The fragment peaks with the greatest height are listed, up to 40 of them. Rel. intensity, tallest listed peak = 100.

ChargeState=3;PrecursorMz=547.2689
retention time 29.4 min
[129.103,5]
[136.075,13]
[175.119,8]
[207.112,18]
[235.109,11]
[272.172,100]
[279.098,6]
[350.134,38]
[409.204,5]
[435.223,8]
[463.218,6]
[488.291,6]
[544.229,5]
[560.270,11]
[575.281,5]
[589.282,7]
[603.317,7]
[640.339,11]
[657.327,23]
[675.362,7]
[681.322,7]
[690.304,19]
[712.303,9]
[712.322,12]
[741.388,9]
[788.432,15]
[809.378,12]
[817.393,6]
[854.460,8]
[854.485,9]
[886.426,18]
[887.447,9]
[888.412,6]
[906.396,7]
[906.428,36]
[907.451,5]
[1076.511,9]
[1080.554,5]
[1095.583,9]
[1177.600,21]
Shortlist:
1. AYDIPPPPVDTSDPR (99%)
Modifications: none; Mass error: -2.5 ppm; Intensity explained: 58%; Backbone bonds with an ion: 10 of 14; Protein match: phosphoglycerate mutase (2,3-diphosphoglycerate-dependent) (PGAM2, A0A095CA51); Location: 118-132; Taxon: Schistosoma haematobium; Measured neutral mass: 1638.785 Da; Stretches of unproven order: A1-Y2, P8-V9, T11-D13
Matched peaks: {"y1": 175.119, "y2": 272.172, "y5": 575.281, "y6": 690.304, "y8": 886.426, "y11": 1177.600, "b2": 235.109, "b3": 350.134, "b4": 463.218, "b5": 560.270, "b6": 657.327, "a2": 207.112, "a4": 435.223, "internal-YD": 279.098, "internal-PPPPVD": 603.317, "immonium Y": 136.075}

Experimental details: Material from Schistosoma haematobium was analysed. Sample conditions: strain: Egyptian strain. Protein cleavage by trypsin. MS/MS acquired on TripleTOF 5600.